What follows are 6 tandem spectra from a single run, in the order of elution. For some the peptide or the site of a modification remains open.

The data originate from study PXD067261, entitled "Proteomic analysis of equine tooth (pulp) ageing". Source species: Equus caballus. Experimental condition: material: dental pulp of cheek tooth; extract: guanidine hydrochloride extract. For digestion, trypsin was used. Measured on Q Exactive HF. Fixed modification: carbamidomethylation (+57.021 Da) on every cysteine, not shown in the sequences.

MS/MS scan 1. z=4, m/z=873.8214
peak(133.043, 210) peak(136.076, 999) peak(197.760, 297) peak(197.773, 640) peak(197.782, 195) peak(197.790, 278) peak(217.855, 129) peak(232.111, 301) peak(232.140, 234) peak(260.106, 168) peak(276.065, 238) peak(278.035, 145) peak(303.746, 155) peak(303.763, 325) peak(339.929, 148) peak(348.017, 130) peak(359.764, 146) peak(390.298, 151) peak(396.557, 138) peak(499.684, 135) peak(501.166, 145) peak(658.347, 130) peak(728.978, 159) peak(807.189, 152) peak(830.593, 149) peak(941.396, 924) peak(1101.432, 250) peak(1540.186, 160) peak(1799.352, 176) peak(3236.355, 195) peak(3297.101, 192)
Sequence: CVDGQCECDDGYTGADCGELQCPNGCSGHGR with an M+1 precursor
Match confidence: 0.60
What each peak is: {"a1+": 133.04, "immonium Y": 136.08, "a2+": 232.11, "y2+": 232.14, "b2+": 260.11, "y9+": 941.40, "y10+": 1101.43}

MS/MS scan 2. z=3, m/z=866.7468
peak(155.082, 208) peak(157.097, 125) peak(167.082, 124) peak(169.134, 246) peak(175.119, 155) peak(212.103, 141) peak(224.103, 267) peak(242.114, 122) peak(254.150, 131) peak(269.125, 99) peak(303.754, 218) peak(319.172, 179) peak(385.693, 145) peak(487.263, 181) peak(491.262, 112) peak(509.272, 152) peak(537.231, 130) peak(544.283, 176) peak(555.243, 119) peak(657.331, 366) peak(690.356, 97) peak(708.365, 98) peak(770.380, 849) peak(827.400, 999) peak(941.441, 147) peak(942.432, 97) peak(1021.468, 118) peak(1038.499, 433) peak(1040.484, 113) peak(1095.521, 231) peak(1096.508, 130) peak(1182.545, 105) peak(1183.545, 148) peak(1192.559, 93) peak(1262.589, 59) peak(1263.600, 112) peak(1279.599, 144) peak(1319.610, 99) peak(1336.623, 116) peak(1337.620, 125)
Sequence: unknown

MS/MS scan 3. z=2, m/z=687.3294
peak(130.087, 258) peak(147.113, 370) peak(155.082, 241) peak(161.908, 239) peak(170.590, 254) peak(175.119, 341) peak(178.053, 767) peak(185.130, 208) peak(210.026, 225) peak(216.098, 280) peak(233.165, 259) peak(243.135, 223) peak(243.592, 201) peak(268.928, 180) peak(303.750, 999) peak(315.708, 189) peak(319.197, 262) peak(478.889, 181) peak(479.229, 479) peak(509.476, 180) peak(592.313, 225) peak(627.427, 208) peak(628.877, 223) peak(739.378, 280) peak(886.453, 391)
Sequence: TNGSQFFICTAK
Match confidence: 0.99
Modified residues: only the fixed ones | Error: -0.2 ppm
What each peak is: {"y1-NH3+": 130.09, "y1+": 147.11, "b2+": 216.10, "y3+": 319.20, "y4+": 479.23, "y5+": 592.31, "y6+": 739.38, "y7+": 886.45}

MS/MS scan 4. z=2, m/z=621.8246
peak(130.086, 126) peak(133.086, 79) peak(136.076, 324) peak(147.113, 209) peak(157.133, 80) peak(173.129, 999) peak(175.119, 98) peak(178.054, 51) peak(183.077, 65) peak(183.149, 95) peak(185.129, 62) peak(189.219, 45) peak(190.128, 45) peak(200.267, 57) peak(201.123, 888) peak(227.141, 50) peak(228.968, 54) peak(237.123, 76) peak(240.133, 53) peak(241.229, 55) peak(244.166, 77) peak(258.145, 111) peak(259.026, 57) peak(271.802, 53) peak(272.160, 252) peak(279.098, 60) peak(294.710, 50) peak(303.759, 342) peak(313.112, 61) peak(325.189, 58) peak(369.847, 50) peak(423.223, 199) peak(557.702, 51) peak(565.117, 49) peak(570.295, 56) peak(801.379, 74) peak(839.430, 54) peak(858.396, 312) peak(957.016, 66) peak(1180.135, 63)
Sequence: SLALGGSSFFEK
Match confidence: 0.99
Modified residues: none | Error: +4.4 ppm
What each peak is: {"y1-NH3+": 130.09, "y1+": 147.11, "internal-LA-CO": 157.13, "a2+": 173.13, "internal-LA": 185.13, "b2+": 201.12, "a3+": 244.17, "y2-H2O+": 258.15, "b3+": 272.16, "y3+": 423.22, "y4+": 570.30, "y7+": 801.38, "y8+": 858.40}

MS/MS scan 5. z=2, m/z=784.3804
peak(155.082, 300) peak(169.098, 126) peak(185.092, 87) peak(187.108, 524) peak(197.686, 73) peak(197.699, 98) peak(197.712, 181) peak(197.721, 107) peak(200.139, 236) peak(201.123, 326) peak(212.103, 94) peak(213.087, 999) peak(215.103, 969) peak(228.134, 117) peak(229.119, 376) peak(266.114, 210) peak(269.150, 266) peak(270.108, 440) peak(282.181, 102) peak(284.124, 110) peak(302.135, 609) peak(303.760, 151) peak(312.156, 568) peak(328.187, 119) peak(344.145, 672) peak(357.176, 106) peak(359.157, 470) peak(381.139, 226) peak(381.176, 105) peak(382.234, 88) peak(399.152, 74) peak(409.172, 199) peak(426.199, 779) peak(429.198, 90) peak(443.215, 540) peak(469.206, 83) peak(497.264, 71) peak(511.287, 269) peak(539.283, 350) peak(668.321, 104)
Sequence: VDIDVPDVNIEGPDA
Match confidence: 0.75
What each peak is: {"a2+": 187.11, "b2+": 215.10, "internal-GPD": 270.11, "y3-H2O+": 284.12, "y3+": 302.14, "internal-DVP": 312.16, "b3+": 328.19, "internal-DID": 344.15, "internal-NIE": 357.18, "y4+": 359.16, "internal-EGPD": 399.15, "internal-PDVN": 426.20, "b4+": 443.22, "internal-PDVNI": 539.28, "internal-PDVNIE": 668.32}

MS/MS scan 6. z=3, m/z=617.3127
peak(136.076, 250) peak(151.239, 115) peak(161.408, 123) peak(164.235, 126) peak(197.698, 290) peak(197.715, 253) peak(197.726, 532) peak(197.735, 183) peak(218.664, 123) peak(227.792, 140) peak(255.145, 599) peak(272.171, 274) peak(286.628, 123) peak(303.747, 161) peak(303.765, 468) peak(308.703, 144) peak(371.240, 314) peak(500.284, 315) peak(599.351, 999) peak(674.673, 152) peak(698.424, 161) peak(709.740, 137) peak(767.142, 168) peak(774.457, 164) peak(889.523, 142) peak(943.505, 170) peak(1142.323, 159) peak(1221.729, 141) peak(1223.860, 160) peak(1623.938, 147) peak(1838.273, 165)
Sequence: VDSTENLFNMVVEVPR with an M+1 precursor
Match confidence: 0.90
Modified residues: none
What each peak is: {"y2-NH3+": 255.15, "y2+": 272.17, "y3+": 371.24, "y4+": 500.28, "y5+": 599.35, "y6+": 698.42, "y8+": 943.51}